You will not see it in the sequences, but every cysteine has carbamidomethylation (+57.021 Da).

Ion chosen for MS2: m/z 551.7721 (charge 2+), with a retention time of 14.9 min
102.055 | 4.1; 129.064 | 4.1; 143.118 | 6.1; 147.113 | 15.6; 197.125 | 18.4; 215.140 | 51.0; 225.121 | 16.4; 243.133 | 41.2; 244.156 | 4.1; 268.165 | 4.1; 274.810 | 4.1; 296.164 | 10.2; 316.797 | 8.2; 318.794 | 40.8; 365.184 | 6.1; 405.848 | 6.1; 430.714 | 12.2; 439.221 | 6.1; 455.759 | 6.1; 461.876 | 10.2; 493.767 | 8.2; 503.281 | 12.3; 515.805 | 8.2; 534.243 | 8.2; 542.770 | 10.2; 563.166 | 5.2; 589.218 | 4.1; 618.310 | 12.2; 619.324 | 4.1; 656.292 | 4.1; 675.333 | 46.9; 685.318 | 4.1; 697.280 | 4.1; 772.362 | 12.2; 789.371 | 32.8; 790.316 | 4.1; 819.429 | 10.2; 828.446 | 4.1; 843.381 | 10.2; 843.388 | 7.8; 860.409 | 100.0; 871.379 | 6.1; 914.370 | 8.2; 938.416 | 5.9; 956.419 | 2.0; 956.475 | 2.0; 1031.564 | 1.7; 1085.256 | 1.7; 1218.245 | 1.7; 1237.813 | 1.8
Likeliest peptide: EIANGDEQVK
Chance of being right: 99%
Other candidates: -
Modified residues: none | Elemental formula: C45H75N13O19 | Theoretical neutral mass: 1101.5302 Da | Precursor error: -0.5 ppm | Matched intensity: 62% | Species: Actinidia chinensis | Observed mass: 1101.530 Da | Order not fixed by the main ion series: E1-I2, E7-V9
Annotated peaks: {"102.06": "a1", "147.11": "y1", "215.14": "a2", "225.12": "b2-H2O", "243.13": "b2", "296.16": "b3-H2O", "430.71": "y8 2+", "503.28": "y4", "542.77": "precursor-H2O 2+", "618.31": "y5", "675.33": "y6", "789.37": "y7", "843.38": "y8-NH3", "860.41": "y8", "938.42": "b9-H2O", "956.42": "b9", "956.48": "y9-NH3"}

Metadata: The sample comes from Actinidia chinensis. Extracellular vesicles (pollensomes) were isolated from the medium of kiwi pollen germinated in vitro and profiled by proteomics. The aim was to characterise the vesicle proteome and its markers such as ALIX homolog. Cleaved with trypsin. Instrument used: TripleTOF 6600.